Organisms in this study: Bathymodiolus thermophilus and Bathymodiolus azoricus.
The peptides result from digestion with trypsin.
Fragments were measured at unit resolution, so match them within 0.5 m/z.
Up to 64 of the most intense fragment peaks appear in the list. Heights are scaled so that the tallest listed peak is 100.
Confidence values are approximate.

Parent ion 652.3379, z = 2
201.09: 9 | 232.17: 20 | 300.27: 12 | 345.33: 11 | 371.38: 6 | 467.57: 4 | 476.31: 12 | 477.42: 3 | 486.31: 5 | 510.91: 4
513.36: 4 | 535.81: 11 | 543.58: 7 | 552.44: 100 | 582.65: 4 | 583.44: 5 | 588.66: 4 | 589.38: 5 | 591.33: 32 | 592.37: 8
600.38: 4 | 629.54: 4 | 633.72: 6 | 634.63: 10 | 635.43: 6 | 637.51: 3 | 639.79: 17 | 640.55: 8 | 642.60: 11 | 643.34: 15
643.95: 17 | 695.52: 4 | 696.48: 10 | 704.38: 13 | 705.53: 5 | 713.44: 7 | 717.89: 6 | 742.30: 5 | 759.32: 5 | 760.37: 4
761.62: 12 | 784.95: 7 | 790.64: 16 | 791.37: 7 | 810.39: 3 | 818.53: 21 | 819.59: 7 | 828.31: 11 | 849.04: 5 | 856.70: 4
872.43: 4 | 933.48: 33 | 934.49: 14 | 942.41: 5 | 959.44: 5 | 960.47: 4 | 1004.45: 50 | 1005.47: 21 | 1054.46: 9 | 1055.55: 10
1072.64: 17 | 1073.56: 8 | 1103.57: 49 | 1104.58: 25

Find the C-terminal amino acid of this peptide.
Arginine, R.

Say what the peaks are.
y2 +GR (232.17); y3 +I (345.33); y4 +M (476.31); y5 +D (591.33); y6 +L (704.38); y7 +N (818.53); y8 +D (933.48); y9 +A (1004.45); y10 +V (1103.57); y10 2+ (552.44); b2 +TV (201.09); b3 +V (300.27); b4 +A (371.38); b5 +D (486.31); b6 +N (600.38); b7 +L (713.44); b8 +D (828.31); b9 +M (959.44); b10 +I (1072.64); b6-NH3 (583.44); b7-H2O (695.52); b7-NH3 (696.48); b8-H2O (810.39); b9-NH3 (942.41); b10-NH3 (1055.55); precursor-H2O 2+ (643.34); y4 13C (477.42); y5 13C (592.37); y6 13C (705.53); y7 13C (819.59); y8 13C (934.49); y9 13C (1005.47); b10 13C (1073.56); y10 13C (1104.58)

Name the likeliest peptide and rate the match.
TVVADNLDMIGR (99%)

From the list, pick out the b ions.
b2, b3, b4, b5, b6, b7, b8, b9 and b10.

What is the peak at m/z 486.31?
Identity of m/z 486.31: b5 - the first 5 residues (TVVAD), charge 1+.